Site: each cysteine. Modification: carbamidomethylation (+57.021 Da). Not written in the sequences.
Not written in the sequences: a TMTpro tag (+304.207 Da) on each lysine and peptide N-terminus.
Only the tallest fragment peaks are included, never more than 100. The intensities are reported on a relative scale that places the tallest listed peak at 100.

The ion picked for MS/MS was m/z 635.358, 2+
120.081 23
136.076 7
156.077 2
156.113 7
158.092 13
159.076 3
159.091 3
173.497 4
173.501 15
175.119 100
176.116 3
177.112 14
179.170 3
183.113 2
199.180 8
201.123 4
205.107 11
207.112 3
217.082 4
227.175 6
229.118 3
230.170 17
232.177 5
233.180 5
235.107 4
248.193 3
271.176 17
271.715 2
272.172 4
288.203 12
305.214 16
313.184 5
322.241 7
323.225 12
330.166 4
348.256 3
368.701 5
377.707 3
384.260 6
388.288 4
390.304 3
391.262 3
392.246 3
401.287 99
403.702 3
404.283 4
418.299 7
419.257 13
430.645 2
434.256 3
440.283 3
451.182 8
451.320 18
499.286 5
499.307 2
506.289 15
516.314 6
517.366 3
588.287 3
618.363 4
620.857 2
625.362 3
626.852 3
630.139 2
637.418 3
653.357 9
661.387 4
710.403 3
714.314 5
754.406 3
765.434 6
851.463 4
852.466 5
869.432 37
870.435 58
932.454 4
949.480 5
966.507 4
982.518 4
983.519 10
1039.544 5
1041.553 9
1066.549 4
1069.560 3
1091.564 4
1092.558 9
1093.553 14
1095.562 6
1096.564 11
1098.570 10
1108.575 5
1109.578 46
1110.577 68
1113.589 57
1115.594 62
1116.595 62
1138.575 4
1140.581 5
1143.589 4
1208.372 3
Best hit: NSFTDILR (high)
Explained intensity: 35%
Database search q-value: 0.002
Neutral mass: 1268.701 Da
Order not shown by the fragments: none
Peak assignments: 175.119: y(1)+ | 288.203: y(2)+ | 401.287: y(3)+ | 516.314: y(4)+ | 851.463: y(7)+ | 419.257: b(1)+ | 506.289: b(2)+ | 653.357: b(3)+ | 754.406: b(4)+ | 869.432: b(5)+ | 982.518: b(6)+ | 158.092: y(1)-NH3+ | 271.176: y(2)-NH3+ | 384.260: y(3)-NH3+ | 499.286: y(4)-NH3+ | 391.262: a(1)+ | 625.362: a(3)+ | 626.852: precursor-NH3++ | 330.166: int(TDI) | 451.182: int(SFTD) | 120.081: F immonium | 305.214: intact tag

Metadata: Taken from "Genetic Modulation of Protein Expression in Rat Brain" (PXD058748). The sample was obtained from Rattus norvegicus. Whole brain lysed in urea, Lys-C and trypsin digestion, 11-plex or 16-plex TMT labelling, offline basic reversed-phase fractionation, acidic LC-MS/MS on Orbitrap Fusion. Digestion: trypsin. The measurements used Orbitrap Fusion as the mass spectrometer and HCD for fragmentation.